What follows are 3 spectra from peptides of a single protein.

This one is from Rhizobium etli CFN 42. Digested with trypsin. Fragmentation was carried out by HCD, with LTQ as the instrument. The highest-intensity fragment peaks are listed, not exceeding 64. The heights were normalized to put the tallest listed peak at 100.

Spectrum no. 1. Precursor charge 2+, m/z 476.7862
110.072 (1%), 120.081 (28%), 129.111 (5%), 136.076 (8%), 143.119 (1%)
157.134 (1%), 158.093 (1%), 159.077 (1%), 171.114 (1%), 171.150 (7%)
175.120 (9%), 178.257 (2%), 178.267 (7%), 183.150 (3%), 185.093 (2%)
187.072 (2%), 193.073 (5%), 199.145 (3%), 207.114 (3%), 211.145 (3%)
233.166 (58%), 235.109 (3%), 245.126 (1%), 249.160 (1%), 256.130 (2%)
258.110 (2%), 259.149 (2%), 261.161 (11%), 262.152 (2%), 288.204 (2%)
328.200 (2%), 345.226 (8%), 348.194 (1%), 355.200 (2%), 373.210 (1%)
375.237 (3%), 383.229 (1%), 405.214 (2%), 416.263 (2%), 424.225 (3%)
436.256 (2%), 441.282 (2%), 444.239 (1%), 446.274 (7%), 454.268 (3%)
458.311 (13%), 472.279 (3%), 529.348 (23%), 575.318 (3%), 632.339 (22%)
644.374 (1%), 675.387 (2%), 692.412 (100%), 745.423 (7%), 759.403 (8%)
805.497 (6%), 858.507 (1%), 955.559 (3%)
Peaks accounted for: y1 175.120, y2 288.204, y3 345.226, y4 458.311, y5 529.348, y6 692.412, y7 805.497, b2 261.161, b3 424.225, y1-NH3 158.093, y3-NH3 328.200, y4-NH3 441.282, y6-NH3 675.387, a2 233.166, internal LG-CO 143.119, internal LG 171.114, internal YA-CO 207.114, internal YA 235.109, internal IYA 348.194, internal YALG 405.214, immonium F 120.081, immonium Y 136.076
What it could be:
1) FIYALGIR | confident

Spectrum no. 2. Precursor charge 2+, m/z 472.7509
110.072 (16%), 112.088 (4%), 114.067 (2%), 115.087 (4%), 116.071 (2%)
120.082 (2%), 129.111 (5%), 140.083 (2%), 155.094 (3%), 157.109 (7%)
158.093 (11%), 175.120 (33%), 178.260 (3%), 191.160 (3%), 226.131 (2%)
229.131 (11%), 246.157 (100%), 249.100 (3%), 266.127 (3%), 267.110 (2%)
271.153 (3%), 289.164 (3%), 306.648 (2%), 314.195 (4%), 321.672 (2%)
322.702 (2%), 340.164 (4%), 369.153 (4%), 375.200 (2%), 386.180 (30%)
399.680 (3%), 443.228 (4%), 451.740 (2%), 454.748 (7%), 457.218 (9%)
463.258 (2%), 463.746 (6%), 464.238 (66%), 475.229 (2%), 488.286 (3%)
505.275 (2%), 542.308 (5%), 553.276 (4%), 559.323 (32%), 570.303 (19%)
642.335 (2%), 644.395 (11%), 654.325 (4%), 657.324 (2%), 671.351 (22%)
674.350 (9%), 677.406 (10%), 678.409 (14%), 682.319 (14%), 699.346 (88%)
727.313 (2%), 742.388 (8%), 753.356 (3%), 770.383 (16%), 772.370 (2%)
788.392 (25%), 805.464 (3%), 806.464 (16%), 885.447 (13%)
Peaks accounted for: y1 175.120, y2 246.157, y3 375.200, y4 488.286, y5 559.323, y6 674.350, y7 788.392, b2 271.153, b3 386.180, b4 457.218, b5 570.303, b6 699.346, b7 770.383, y1-H2O 157.109, y1-NH3 158.093, y2-NH3 229.131, y6-NH3 657.324, b3-NH3 369.153, b5-NH3 553.276, b6-NH3 682.319, b7-NH3 753.356, a5 542.308, a6 671.351, a7 742.388, precursor-H2O 2+ 463.746, precursor-NH3 2+ 464.238, immonium R-NH3 112.088
What it could be:
1) RNDALEAR | confident

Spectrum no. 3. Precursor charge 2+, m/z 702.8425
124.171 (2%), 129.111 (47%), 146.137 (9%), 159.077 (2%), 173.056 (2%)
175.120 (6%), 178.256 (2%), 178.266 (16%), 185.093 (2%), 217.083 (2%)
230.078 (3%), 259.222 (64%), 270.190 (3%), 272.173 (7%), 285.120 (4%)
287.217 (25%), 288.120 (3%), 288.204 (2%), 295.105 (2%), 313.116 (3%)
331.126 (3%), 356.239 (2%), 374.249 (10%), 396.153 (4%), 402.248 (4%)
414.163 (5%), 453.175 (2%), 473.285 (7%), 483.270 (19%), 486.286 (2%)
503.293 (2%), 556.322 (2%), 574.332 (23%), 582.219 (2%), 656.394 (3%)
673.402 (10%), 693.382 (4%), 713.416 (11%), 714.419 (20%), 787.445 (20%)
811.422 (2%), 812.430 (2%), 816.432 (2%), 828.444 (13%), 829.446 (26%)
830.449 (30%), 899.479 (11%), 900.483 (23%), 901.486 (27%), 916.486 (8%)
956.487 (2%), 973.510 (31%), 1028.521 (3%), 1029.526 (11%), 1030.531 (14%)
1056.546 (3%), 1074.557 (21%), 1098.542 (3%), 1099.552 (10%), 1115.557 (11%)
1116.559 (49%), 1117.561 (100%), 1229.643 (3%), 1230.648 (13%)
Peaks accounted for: y1 175.120, y2 288.204, y3 402.248, y4 473.285, y5 574.332, y6 673.402, y7 787.445, y8 916.486, y9 973.510, y10 1074.557, b2 173.056, b3 230.078, b4 331.126, y5-H2O 556.322, y9-NH3 956.487, y10-H2O 1056.546, b4-H2O 313.116, b5-H2O 414.163
What it could be:
1) GDGTTGENVTANIR | confident

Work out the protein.
DNA ligase (ligA, Q2K6D3).

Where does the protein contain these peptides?
RNDALEAR (53-60), GDGTTGENVTANIR (151-164), FIYALGIR (551-558).

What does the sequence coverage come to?
Together they cover 30 out of 718 residues (4%).